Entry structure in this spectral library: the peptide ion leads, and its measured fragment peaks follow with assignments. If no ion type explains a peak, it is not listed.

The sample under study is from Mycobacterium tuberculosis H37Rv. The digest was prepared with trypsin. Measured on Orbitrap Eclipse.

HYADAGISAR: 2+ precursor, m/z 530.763
110.071 100 Imm-H
136.076 7 Imm-Y
158.092 4 y1-NH3
175.119 24 y1
273.135 100 a2
301.130 90 b2
316.161 5 y3-NH3
333.188 4 y3
354.157 14 b3-H2O
487.192 5 b4
574.331 50 y6
689.357 23 y7
Estimated confidence: 0.99

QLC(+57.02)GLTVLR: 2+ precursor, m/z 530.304
158.092 18 y1-NH3
175.119 100 y1
214.155 18 a2
271.177 15 y2-NH3
288.204 30 y2
488.321 36 y4
521.296 34 parent-H2O(2+)
658.428 43 y6
818.457 76 y7
Estimated confidence: 0.99

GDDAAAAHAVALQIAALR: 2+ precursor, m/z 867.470
110.071 15 Imm-H
175.119 22 y1
258.108 9 int(DAA)
280.140 11 int(AAH)
288.084 17 b3
359.121 19 b4
412.146 9 b5-H2O
430.159 18 b5
430.280 10 y4
501.195 14 b6
572.236 11 b7
581.858 18 y11(2+)
671.422 15 y6
681.299 14 a8
709.294 21 b8
752.339 9 a9
780.332 23 b9
784.507 19 y7
855.546 56 y8
879.401 15 b10
950.438 9 b11
954.613 67 y9
1025.650 100 y10
1162.711 75 y11
1233.747 44 y12
1304.775 26 y13
Estimated confidence: 0.99

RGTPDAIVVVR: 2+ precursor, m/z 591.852
158.092 13 y1-NH3
175.119 89 y1
257.160 18 y2-NH3
527.257 43 b5
582.846 16 parent-H2O(2+)
583.339 100 parent-NH3(2+)
598.292 19 b6
656.445 66 y6
711.378 31 b7
810.446 34 b8
868.522 29 y8
881.521 16 a9
909.517 26 b9
1008.575 21 b10
1026.589 24 y10
Estimated confidence: 0.99